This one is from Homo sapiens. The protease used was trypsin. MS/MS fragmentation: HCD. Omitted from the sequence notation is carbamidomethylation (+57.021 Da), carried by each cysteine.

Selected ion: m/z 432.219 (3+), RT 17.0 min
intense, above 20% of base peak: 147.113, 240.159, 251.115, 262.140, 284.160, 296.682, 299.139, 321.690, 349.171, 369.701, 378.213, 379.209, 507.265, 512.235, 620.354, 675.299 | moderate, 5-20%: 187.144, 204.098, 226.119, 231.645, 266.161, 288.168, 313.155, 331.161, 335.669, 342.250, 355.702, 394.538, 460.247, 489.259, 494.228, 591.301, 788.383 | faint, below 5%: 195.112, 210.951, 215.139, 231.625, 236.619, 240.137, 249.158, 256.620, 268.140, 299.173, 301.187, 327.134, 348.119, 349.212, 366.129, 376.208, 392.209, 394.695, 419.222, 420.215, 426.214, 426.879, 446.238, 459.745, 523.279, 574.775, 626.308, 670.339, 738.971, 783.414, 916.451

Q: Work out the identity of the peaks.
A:
- 147.11: y1
- 262.14: y2
- 349.17: y3
- 512.24: y4
- 256.62: y4^2
- 675.30: y5
- 788.38: y6
- 394.70: y6^2
- 916.45: y7
- 591.30: y9^2
- 394.54: y9^3
- 251.12: b2
- 379.21: b3
- 507.27: b4
- 620.35: b5
- 783.41: b6
- 392.21: b6^2
- 574.78: b9^2
- 331.16: y3-H2O
- 494.23: y4-H2O
- 489.26: b4-H2O
- 426.21: precursor-H2O^3
- 266.16: HK internal
- 299.14: YY-CO internal
- 327.13: YY internal
- 348.12: YSD-H2O internal
- 366.13: YSD internal

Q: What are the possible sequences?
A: (+42.01)-AHKQIYYSDK
ID confidence: 99%
Competing matches: none in contention